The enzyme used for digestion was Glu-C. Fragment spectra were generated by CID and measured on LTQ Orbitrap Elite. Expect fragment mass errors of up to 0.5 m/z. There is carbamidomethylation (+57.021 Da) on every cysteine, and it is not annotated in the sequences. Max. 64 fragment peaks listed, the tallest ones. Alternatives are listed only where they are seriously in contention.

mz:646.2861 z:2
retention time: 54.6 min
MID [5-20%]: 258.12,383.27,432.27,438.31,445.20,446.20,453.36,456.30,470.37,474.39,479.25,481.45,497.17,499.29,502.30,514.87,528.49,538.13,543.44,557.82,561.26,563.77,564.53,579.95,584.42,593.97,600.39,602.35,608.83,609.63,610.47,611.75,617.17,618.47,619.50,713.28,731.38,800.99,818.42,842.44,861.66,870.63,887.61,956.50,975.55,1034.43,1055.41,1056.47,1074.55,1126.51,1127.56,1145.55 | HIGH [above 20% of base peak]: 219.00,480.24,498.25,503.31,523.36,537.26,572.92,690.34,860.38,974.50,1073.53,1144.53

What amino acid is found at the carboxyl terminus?
That is glutamate (E).

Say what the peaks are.
y2	219.00
b3	258.12
y4	432.27
a5	446.20
b5-18	456.30
b5	474.39
y5	561.26
b6	602.35
y6	690.34
b7-18	713.28
b7	731.38
y7	818.42
b8-18	842.44
b8	860.38
b9-18	956.50
b9	974.50
b9 13C	975.55
y9	1034.43
b10-18	1055.41
b10	1073.53
b10 13C	1074.55
b11-18	1126.51
b11	1144.53
b11 13C	1145.55

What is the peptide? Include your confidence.
SVASEQEENVAE
Est. probability: 99%

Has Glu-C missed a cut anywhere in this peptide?
3, C-terminal to E5, E7 and E8.

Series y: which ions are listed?
y2, y4, y5, y6, y7 and y9.

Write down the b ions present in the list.
b3, b5, b6, b7, b8, b9, b10 and b11.